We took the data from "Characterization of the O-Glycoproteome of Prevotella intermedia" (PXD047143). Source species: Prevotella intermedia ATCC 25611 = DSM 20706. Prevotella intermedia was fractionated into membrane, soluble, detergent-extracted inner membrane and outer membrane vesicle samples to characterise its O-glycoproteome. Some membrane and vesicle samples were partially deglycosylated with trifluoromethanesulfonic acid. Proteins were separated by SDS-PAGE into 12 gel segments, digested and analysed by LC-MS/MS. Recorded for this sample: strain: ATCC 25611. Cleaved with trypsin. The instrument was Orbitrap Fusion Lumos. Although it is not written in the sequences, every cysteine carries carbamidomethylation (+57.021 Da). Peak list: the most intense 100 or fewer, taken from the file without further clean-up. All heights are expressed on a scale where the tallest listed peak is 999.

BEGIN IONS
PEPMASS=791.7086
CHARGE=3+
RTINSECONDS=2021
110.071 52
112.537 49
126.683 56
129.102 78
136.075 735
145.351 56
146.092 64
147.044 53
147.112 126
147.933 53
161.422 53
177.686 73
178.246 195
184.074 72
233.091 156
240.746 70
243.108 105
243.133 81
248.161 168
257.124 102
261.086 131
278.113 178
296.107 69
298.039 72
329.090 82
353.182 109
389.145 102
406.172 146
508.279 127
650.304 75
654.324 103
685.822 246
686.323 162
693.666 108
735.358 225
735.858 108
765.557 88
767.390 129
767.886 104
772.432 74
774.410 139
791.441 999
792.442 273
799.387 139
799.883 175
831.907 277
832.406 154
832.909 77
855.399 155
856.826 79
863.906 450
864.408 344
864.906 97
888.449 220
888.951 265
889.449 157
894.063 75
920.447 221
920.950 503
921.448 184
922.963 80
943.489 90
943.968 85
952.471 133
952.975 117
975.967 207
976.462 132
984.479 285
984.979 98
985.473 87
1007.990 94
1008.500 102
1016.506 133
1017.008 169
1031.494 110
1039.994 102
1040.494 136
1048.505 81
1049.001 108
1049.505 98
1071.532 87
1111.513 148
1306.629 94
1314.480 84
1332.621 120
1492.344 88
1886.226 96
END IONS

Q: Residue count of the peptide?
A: Number of residues: 19.

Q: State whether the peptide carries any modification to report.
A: Yes. To be listed: oxidation on M16.

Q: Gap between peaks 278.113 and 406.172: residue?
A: They sit 128.059 apart, and that matches glutamine (Q) (residue mass 128.059).

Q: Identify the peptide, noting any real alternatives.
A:
1. YNQQLEQVANNREYDM(ox)LTK [0.99]

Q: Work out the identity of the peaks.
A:
- 136.075: immonium Y
- 863.906: y14^2
- 864.408: y14^2 iso1
- 984.479: y16^2
- 831.907: y14-CH4SO^2
- 888.951: y15-CH4SO^2 iso1
- 685.822: y11^2
- 735.358: y12^2
- 920.447: y15^2
- 888.449: y15-CH4SO^2
- 975.967: y16-NH3^2
- 278.113: b2
- 799.883: y13^2 iso1
- 1017.008: y17-CH4SO^2 iso1
- 248.161: y2
- 686.323: y11^2 iso1
- 889.449: y15-CH4SO^2 iso2
- 855.399: y14-NH3^2
- 832.406: y14-CH4SO^2 iso1
- 406.172: b3
- 799.387: y13^2
- 1040.494: y17-NH3^2 iso1
- 1016.506: y17-CH4SO^2
- 976.462: y16-NH3^2 iso1
- 261.086: b2-NH3
- 767.390: y13-CH4SO^2
- 508.279: y4
- 147.112: y1
- 1049.001: y17^2 iso1
- 735.858: y12^2 iso1
- 243.108: int NQ
- 767.886: y13-CH4SO^2 iso1
- 257.124: int QQ
- 389.145: b3-NH3
- 1039.994: y17-NH3^2
- 1049.505: y17^2 iso2
- 984.979: y16^2 iso1
- 864.906: y14^2 iso2
- 1306.629: y11-CH4SO
- 985.473: y16^2 iso2
- 243.133: int LE
- 1048.505: y17^2
- 129.102: y1-H2O
- 832.909: y14-CH4SO^2 iso2
- 650.304: y10^2

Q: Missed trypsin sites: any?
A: 1 found, after R12.

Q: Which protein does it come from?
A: C4-type zinc ribbon domain-containing protein (CTM62_03245, A0A2D3L5U3), residues 87 to 105 (shared; other genes: 5).